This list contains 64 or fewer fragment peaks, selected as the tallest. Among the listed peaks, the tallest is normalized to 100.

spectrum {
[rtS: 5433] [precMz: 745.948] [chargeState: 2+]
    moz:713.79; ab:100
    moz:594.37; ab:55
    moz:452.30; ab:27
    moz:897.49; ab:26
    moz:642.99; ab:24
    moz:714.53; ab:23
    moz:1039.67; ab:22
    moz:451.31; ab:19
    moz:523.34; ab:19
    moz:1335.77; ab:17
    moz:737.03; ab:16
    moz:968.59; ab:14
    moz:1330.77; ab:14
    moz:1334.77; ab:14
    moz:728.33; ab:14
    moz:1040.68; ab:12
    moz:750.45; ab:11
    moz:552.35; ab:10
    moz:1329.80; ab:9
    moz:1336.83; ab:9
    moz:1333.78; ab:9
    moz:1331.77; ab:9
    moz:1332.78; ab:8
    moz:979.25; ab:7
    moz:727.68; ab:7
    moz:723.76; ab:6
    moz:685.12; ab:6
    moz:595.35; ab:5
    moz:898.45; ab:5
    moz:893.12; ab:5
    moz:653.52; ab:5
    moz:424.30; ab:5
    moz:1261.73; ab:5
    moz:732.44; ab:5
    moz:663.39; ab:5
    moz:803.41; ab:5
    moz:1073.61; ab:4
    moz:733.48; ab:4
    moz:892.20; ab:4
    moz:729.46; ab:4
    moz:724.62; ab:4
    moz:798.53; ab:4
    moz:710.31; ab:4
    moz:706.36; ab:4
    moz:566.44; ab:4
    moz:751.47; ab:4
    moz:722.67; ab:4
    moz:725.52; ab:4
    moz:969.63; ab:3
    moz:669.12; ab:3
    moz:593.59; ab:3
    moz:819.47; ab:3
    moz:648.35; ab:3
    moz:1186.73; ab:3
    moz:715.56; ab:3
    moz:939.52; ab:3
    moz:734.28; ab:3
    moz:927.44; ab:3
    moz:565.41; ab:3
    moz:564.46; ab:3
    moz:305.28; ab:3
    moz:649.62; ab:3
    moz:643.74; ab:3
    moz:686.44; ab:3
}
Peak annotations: 424.30 (a(1)), 451.31 (y(1)), 452.30 (b(1)), 523.34 (b(2)), 552.35 (y(2)), 566.44 (a(3)), 594.37 (b(3)), 595.35 (b(3)+i), 653.52 (y(3)), 732.44 (y(4)-18), 737.03 (precursor-18^2), 750.45 (y(4)), 751.47 (y(4)+i), 897.49 (y(5)), 898.45 (y(5)+i), 939.52 (b(6)), 968.59 (y(6)), 969.63 (y(6)+i), 1039.67 (y(7))
Rank 1: [TMTpro]-FAAFPTTK[TMTpro] (99%)
Elemental formula: C59[13C]14H113N11[15N]4O17
Calculated monoisotopic mass: 1489.8790 Da
Backbone bonds with an ion: 7 of 7

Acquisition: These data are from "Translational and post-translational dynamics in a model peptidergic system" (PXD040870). Origin (species): Rattus norvegicus. Recorded for this sample: strain: Sprague Dawley; material: supraoptic nucleus (neuronal cell bodies); group: treatments mixed within TMT plex: control and 48 h water deprivation; fraction: 12. Protease used: trypsin. The peptide ions were fragmented by CID; the mass spectrometer was Orbitrap Fusion Lumos. Fragments were measured at unit resolution, so match them within 0.5 m/z.